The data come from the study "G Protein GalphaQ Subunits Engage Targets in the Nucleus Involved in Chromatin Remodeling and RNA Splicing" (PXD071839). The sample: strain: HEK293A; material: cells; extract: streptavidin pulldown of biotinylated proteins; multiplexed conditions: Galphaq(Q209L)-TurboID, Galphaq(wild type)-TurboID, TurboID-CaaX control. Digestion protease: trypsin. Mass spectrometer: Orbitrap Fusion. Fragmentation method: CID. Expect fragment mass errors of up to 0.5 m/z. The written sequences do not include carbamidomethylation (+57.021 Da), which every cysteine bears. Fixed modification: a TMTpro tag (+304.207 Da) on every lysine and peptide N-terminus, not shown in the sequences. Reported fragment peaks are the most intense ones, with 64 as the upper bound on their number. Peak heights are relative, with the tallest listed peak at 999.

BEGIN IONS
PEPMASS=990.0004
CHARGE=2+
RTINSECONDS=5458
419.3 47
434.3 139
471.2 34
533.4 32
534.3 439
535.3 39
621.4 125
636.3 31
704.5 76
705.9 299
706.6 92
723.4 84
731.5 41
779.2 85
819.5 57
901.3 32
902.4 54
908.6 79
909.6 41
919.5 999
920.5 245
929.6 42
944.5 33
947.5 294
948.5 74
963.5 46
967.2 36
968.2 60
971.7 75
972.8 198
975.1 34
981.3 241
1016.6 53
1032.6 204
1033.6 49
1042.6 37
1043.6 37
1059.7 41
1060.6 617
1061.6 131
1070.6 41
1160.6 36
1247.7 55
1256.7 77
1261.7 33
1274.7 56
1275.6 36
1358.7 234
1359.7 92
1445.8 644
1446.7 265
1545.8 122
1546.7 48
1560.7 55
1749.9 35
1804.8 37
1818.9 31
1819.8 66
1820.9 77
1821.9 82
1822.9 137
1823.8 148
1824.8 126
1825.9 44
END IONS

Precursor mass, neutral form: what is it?
1977.986 Da, where the mass equals 2 times (m/z − 1.00728).

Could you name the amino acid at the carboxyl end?
The residue is arginine (R).

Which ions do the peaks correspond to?
419.3 → b1
434.3 → y3
534.3 → b2
535.3 → b2 M+1
621.4 → b3
636.3 → y5
723.4 → y6
819.5 → b5
902.4 → y8-NH3
919.5 → y8
920.5 → y8 M+1
929.6 → b6-H2O
947.5 → b6
948.5 → b6 M+1
981.3 → p-H2O++
1032.6 → y9
1033.6 → y9 M+1
1042.6 → b7-H2O
1060.6 → b7
1061.6 → b7 M+1
1160.6 → y10
1256.7 → b9
1261.7 → y11
1358.7 → y12
1359.7 → y12 M+1
1445.8 → y13
1446.7 → y13 M+1
1545.8 → b12
1546.7 → b12 M+1
1560.7 → y14
1804.8 → b14

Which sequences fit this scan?
NDSPTQIPVSSDVCR
Confidence in the match: 99%

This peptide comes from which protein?
TBC1 domain family member 15 (TBC1D15, Q8TC07), residues 673 to 687.

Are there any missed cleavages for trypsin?
Zero.

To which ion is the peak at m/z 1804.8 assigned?
Identity of m/z 1804.8: b14 - the first 14 residues (NDSPTQIPVSSDVC), charge 1+.